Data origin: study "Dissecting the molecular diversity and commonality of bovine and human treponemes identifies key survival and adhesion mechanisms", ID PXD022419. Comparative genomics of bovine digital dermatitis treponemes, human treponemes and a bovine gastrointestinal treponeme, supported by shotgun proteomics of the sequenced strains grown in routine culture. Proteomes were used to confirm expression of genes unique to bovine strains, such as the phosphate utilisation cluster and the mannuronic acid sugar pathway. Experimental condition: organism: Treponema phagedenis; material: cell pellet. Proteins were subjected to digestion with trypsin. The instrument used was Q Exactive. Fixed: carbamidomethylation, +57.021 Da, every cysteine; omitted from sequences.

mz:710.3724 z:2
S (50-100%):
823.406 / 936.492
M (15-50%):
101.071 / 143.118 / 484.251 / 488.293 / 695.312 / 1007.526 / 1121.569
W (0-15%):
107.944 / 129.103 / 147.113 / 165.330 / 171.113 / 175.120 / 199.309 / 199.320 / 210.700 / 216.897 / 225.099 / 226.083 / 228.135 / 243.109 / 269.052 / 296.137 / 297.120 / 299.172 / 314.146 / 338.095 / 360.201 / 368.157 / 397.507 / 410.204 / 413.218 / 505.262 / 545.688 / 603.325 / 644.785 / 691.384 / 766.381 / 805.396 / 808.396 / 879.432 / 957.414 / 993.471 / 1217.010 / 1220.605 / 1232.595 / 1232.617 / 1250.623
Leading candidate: AVQNAIGYDANRK, probability 99%
Elemental formula: C60H98N20O20
Calculated mass: 1418.7266 Da
Intensity explained: 72%
Bond coverage: 9 of 12
Neutral mass: 1418.730 Da
Residues the ladder does not order: A1-V2, A10-R12
Ions assigned:
147.11 y(1)
488.29 y(4)
603.33 y(5)
766.38 y(6)
823.41 y(7)
936.49 y(8)
1007.53 y(9)
1121.57 y(10)
171.11 b(2)
299.17 b(3)
413.22 b(4)
484.25 b(5)
129.10 y(1)-H2O
805.40 y(7)-H2O
1232.60 y(11)-NH3
143.12 a(2)
228.14 internal VQ
243.11 internal QN
314.15 internal QNA
101.07 Q immonium